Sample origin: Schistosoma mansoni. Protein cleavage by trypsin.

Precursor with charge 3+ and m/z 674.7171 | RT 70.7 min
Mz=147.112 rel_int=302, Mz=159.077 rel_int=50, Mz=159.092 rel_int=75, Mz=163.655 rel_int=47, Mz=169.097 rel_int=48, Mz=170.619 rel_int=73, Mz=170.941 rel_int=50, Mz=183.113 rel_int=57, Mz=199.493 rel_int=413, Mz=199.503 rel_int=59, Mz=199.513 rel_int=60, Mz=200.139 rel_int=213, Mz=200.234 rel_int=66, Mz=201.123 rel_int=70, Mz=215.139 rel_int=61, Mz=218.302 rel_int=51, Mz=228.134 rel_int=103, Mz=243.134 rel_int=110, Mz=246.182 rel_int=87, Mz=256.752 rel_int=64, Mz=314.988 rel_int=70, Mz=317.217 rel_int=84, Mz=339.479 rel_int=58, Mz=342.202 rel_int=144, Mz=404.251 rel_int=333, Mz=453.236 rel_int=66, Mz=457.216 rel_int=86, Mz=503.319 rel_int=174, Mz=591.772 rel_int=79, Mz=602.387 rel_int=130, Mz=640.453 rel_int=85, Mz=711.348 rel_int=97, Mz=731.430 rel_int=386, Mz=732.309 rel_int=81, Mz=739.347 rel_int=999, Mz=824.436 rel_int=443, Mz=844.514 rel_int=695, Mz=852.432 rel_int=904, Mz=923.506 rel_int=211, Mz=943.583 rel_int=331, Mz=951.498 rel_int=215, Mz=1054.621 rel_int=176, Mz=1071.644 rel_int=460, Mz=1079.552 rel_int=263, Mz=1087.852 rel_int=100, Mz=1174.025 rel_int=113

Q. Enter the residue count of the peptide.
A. It has 19 residues.

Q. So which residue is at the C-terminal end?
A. Lysine, K.

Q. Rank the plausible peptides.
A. GRNEPANLVQVLEVVSAVK
Confidence: almost certain, 99%

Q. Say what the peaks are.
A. [(147.11, "y1"), (159.08, "internal SA"), (169.10, "internal PA"), (200.14, "internal NL-CO"), (215.14, "internal LE-CO"), (228.13, "internal NL"), (243.13, "internal LE"), (246.18, "y2"), (317.22, "y3"), (342.20, "internal VLE"), (404.25, "y4"), (457.22, "b4"), (503.32, "y5"), (602.39, "y6"), (731.43, "y7"), (739.35, "b7"), (824.44, "a8"), (844.51, "y8"), (852.43, "b8"), (923.51, "a9"), (943.58, "y9"), (951.50, "b9"), (1054.62, "y10-NH3"), (1071.64, "y10"), (1079.55, "b10")]

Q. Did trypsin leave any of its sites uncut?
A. 1 found, after R2.

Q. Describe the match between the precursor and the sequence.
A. m/z calculated: 674.7163. Resulting error: +1.3 ppm.

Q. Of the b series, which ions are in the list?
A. b4, b7, b8, b9 and b10.